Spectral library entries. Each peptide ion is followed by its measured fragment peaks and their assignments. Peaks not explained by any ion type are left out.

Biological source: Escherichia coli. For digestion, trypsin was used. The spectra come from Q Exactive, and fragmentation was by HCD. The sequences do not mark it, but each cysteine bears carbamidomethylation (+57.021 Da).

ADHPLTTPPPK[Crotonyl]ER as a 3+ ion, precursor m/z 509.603
• 597.336 — 100 <y4>
• 694.389 — 86 <y5>
• 347.698 — 46 <y5(2+)>
• 396.225 — 39 <y6(2+)>
• 324.131 — 30 <b3>
• 791.439 — 23 <y6>
• 110.072 — 23 <immonium H>
• 718.354 — 22 <b7-H2O>
• 175.119 — 21 <y1>
• 736.362 — 18 <b7>
• 534.269 — 15 <b5>
• 617.310 — 13 <b6-H2O>
• 294.182 — 12 <internal PK[Crotonyl]>
• 500.282 — 8 <y3>
• 235.119 — 5 <internal HP>
Assignment confidence: 99%

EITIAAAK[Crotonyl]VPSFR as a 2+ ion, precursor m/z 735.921
• 1014.575 — 100 <y9>
• 506.272 — 94 <y4>
• 943.537 — 93 <y8>
• 215.139 — 76 <a2>
• 326.171 — 66 <b3-H2O>
• 872.501 — 51 <y7>
• 605.341 — 40 <y5>
• 801.464 — 37 <y6>
• 344.182 — 31 <b3>
• 243.134 — 27 <b2>
• 439.255 — 23 <b4-H2O>
• 1228.701 — 22 <y11>
• 489.246 — 20 <y4-NH3>
• 197.128 — 20 <internal VP>
• 1127.657 — 19 <y10>
• 225.123 — 15 <b2-H2O>
• 175.119 — 15 <y1>
• 339.203 — 14 <internal AAK[Crotonyl]>
• 286.175 — 12 <internal TIA>
• 410.240 — 11 <internal AAAK[Crotonyl]>
• 510.293 — 11 <b5-H2O>
• 393.250 — 10 <internal K[Crotonyl]VP>
• 581.330 — 8 <b6-H2O>
• 268.166 — 7 <internal AK[Crotonyl]>
• 169.133 — 5 <internal VP-CO>
• 652.363 — 3 <b7-H2O>
• 367.236 — 3 <internal AK[Crotonyl]V>
Assignment confidence: 99%

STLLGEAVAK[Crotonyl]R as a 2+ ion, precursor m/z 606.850
• 798.448 — 100 <y7>
• 284.161 — 66 <b3-H2O>
• 911.531 — 38 <y8>
• 612.384 — 30 <y5>
• 175.119 — 25 <y1>
• 302.171 — 17 <b3>
• 541.347 — 17 <y4>
• 442.277 — 16 <y3>
• 189.087 — 16 <b2>
• 741.426 — 15 <y6>
• 171.077 — 12 <b2-H2O>
• 199.181 — 12 <internal LL-CO>
• 102.055 — 6 <immonium E>
• 1024.616 — 6 <y9>
• 227.176 — 6 <internal LL>
• 354.214 — 6 <y2-NH3>
• 425.251 — 5 <y3-NH3>
• 161.092 — 5 <a2>
• 143.118 — 5 <internal LG-CO>
• 268.166 — 5 <internal AK[Crotonyl]>
• 197.129 — 5 <internal TL-H2O>
• 171.113 — 5 <internal LG>
• 371.239 — 5 <y2>
• 215.139 — 5 <internal TL>
Assignment confidence: 99%